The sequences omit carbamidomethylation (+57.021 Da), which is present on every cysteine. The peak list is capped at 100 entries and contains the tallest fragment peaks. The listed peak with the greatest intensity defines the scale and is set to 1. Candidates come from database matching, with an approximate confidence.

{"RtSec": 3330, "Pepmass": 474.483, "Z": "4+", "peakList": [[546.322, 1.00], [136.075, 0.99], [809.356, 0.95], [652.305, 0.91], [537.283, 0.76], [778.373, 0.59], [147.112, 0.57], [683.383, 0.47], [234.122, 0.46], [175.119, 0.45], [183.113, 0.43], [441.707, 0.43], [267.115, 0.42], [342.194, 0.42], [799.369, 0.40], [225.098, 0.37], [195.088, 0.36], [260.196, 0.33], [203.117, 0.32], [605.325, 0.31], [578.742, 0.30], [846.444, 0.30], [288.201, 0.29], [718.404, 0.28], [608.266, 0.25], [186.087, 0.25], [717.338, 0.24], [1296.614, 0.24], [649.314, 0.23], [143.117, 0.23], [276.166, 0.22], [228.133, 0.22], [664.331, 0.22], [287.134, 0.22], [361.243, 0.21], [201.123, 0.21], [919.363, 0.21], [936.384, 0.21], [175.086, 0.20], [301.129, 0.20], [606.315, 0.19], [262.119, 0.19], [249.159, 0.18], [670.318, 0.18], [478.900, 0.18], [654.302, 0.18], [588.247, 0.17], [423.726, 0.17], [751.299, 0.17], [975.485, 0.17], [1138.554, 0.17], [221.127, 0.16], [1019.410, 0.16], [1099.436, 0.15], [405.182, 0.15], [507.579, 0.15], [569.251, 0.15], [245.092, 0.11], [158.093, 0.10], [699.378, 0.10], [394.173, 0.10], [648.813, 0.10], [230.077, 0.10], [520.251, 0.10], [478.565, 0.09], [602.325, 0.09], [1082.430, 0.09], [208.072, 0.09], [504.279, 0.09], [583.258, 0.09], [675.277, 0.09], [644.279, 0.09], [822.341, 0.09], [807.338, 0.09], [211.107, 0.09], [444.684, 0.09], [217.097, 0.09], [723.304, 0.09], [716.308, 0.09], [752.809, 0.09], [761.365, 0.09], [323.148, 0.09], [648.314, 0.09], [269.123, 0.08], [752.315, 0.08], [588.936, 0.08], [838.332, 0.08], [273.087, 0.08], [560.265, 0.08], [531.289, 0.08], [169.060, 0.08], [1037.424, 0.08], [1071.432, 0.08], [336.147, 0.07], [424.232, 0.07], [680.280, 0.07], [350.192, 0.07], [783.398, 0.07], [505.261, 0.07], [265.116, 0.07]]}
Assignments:
m/z 136.075: immonium Y
m/z 147.112: y1
m/z 211.107: b2-NH3
m/z 228.133: b2
m/z 260.196: y2
m/z 269.123: internal GQT-H2O
m/z 287.134: internal GQT
m/z 342.194: y6 2+
m/z 361.243: y3
m/z 423.726: y7 2+
m/z 478.565: y12 3+
m/z 507.579: y13 3+
m/z 546.322: y5
m/z 648.813: y11 2+
m/z 683.383: y6
m/z 717.338: y12 2+
m/z 809.356: b14-H2O 2+
m/z 846.444: y7
m/z 975.485: y8
m/z 1138.554: y9
m/z 1296.614: y11
Leading candidate: LNFSHGTYEYHGQTIK
Conf.: 99%
Formula: C86H123N23O26
Monoisotopic mass: 1893.9010 Da
Intensity explained: 32%
Bonds covered: 12 of 15
From protein: Pyruvate kinase (MEDL_53070, A0A8S3U4G4)
Precursor neutral mass: 1893.903 Da

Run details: The sample is from Mytilus edulis. Recorded for this sample: material: digestive gland mitochondria; extract: phosphoprotein enrichment; treatment: hypoxia-reoxygenation (10 min anoxia, 15 min reoxygenation). The proteins had been digested by trypsin. The peptides were measured on Q Exactive.